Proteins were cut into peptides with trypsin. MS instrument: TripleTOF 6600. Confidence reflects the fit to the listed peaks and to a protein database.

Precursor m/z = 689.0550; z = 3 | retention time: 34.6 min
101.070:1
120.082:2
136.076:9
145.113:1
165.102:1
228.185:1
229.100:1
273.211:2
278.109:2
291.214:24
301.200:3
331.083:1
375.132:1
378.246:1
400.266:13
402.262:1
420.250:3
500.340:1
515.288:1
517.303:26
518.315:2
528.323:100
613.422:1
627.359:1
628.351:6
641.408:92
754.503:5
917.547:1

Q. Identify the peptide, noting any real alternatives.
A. {"[iTRAQ4plex]-GVVQLIYNNQFQPEK[iTRAQ4plex]": "99%"}

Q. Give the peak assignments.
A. 101.070 Q immonium, 120.082 F immonium, 136.076 Y immonium, 291.214 y(1), 301.200 b(2), 400.266 b(3), 420.250 y(2), 517.303 y(3), 528.323 b(4), 627.359 y(4)-H2O, 628.351 y(4)-NH3, 641.408 b(5), 754.503 b(6), 917.547 b(7)

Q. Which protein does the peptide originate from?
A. Peroxiredoxin Q, chloroplastic (COLO4_21219, A0A1R3IUW5), residues 191 to 205.

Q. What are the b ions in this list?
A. b2, b3, b4, b5, b6 and b7.

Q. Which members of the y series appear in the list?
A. y1, y2 and y3.